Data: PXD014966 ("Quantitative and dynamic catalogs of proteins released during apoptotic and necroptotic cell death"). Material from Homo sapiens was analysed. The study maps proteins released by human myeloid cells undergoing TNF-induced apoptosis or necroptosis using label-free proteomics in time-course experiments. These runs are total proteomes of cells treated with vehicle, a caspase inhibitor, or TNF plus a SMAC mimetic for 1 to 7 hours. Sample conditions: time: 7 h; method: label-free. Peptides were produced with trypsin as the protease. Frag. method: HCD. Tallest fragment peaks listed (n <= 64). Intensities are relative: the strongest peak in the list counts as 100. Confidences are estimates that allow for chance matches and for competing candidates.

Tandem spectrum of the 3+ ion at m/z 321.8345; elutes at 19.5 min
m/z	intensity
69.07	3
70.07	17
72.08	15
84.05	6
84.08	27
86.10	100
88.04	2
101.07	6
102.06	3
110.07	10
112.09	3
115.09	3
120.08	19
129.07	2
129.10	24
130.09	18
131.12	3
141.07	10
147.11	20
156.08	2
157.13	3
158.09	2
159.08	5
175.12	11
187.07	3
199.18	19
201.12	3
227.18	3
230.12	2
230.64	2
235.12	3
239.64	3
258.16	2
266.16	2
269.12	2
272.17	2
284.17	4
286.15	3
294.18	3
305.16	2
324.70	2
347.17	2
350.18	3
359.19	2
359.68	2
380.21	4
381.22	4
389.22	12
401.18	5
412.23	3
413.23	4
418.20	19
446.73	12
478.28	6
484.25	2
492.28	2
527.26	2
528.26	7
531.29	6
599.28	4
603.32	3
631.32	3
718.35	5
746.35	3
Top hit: ADERPTFK
Assignment confidence: 0.99
Formula: C42H66N12O14
Precursor mass error: -0.5 ppm
Explained intensity: 39%
Backbone bonds with an ion: 6 of 7
Protein: Tyrosine-protein kinase BTK (BTK, Q06187)
Residues: 638-645
Fragment matches: 84.08: imm(K-NH3); 129.10: y1-H2O; 147.11: y1; 120.08: imm(F); 130.09: y1-NH3; 70.07: imm(P); 389.22: y6^2; 446.73: y7^2; 84.05: imm(E-H2O); 159.08: a2; 401.18: int. DER; 380.21: y6-H2O^2; 112.09: imm(R-NH3); 294.18: y2; 187.07: b2; 102.06: imm(E); 484.25: int. ERPT; 324.70: y5^2; 88.04: imm(D); 492.28: y4